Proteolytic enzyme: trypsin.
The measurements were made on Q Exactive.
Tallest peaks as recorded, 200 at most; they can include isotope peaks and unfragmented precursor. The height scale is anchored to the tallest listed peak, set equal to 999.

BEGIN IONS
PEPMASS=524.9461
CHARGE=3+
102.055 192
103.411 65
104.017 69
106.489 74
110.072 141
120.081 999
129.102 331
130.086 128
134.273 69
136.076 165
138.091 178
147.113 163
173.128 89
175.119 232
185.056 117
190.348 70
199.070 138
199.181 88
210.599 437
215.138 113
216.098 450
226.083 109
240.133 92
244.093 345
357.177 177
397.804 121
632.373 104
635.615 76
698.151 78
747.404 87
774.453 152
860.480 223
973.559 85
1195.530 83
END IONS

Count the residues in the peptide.
Peptide length = 13 residues.

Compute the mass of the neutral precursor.
1571.816 Da, i.e. (m/z − 1.00728) × 3.

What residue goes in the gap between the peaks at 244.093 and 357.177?
Observed 113.084, residue mass 113.084, matched to leucine or isoleucine (L/I).

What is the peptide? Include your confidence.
{"NEINEILDKELSR": "99%"}

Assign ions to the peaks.
immonium E 102.055
y(1) 175.119
a(2) 216.098
b(2)-H2O 226.083
b(2) 244.093
b(3) 357.177
y(5) 632.373
y(6) 747.404
y(7) 860.480
y(8) 973.559

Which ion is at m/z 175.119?
m/z 175.119 is due to y(1), that is, the last residue (R), charge 1+.

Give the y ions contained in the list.
y1, y5, y6, y7 and y8.